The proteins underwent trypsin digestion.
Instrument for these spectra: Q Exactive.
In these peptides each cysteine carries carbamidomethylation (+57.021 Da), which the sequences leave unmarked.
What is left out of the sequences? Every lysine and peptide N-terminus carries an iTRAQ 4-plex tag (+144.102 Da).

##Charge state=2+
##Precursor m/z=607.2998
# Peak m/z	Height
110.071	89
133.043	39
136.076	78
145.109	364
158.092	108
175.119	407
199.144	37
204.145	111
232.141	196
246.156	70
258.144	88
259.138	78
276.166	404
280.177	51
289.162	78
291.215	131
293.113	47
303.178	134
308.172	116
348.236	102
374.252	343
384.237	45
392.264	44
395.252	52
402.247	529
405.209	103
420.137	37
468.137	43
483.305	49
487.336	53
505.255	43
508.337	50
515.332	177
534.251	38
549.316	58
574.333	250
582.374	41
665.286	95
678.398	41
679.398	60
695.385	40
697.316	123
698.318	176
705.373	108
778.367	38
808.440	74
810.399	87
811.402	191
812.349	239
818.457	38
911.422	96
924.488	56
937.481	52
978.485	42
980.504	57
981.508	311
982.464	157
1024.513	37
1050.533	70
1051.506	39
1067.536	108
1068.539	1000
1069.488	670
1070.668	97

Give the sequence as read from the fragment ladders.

The precursor's neutral mass is 1212.585 Da, given m/z 607.2998 and charge 2+.

The y ions, taken from the C-terminus, build up from water plus a proton (19.018):
y1 175.119: +156.101 = R
y2 246.156: +71.037 = A
y4 505.255: +259.099 = possibly C(+57.02) + V, or M + Q
y5 665.286: +160.031 = C(+57.02)
y6 812.349: +147.063 = F
y7 911.422: +99.073 = V
y8 982.464: +71.042 = A
Beyond the last y ion, up to the whole peptide (MH+): 231.13 = S with the terminal +144.10

b ladder, starting at 1.007 for a proton, read from the N-terminus:
b1 232.141: +231.134 = S with the terminal +144.10
b2 303.178: +71.037 = A
b3 402.247: +99.069 = V
b4 549.316: +147.069 = F

That gives SAVFC[gap 259.099]AR; these steps do not settle the rest.

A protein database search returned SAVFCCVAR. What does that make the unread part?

259.099 = C(cam)V (calculated 259.099)
The peptide's calculated mass is 1212.587 Da.

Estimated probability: 99%
What each peak is: {"133.043": "Imm-C(cam)", "145.109": "intact tag", "158.092": "y1-NH3", "175.119": "y1", "204.145": "a1", "232.141": "b1", "246.156": "y2", "303.178": "b2", "374.252": "a3", "384.237": "b3-H2O", "402.247": "b3", "420.137": "int. CCV", "468.137": "int. FCC", "505.255": "y4", "549.316": "b4", "665.286": "y5", "812.349": "y6", "911.422": "y7", "982.464": "y8"}